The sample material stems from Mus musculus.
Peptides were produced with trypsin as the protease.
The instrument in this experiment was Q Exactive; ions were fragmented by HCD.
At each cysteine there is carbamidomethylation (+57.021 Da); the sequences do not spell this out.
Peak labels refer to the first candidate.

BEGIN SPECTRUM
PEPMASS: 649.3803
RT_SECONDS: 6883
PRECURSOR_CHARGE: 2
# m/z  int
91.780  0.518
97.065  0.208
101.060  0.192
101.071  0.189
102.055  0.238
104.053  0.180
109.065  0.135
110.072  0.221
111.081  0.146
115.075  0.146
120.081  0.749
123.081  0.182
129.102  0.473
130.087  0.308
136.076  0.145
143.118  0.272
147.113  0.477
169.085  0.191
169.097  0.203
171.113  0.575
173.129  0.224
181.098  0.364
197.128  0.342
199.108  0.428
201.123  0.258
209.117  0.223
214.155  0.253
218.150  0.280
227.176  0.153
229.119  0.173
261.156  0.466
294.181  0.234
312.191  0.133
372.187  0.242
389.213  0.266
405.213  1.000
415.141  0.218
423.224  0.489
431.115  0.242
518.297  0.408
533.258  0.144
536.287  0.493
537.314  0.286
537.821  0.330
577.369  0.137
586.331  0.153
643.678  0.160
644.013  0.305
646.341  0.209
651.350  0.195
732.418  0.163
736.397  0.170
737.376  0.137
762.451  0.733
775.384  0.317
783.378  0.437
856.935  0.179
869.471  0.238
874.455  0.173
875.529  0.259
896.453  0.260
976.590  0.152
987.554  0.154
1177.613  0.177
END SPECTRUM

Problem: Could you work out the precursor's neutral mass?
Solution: Neutral mass = 2 × (m/z − 1.00728) = 1296.746 Da.

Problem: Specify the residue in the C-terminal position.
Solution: Lysine (K).

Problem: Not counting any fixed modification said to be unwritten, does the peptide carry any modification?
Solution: The answer is yes: cyclisation to pyroglutamate on the N-terminus.

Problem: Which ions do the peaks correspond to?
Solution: 101.071 is immonium Q | 120.081 is immonium F | 129.102 is y(1)-H2O+ | 130.087 is y(1)-NH3+ | 147.113 is y(1)+ | 197.128 is a(2)+ | 261.156 is y(3)+ | 294.181 is a(3)+ | 312.191 is int(LPT) | 372.187 is y(4)-NH3+ | 389.213 is y(4)+ | 405.213 is b(4)-H2O+ | 423.224 is b(4)+ | 518.297 is b(5)-H2O+ | 536.287 is y(5)+ | 537.314 is y(10)++ | 762.451 is y(7)+ | 875.529 is y(8)+ | 976.590 is y(9)+

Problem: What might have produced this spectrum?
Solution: (pyro)-QLPTLILFQGGK
Probability: 99%
Other contenders: nothing close

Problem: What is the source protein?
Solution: Thioredoxin-related transmembrane protein 2 (Tmx2, Q9D710), residues 216 to 227.

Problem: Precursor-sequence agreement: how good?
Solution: Expected m/z 649.3794; deviation +1.4 ppm.

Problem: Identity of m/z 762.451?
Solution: The ion observed at m/z 762.451 is y(7)+. It represents the last 7 residues (ILFQGGK), charge 1+.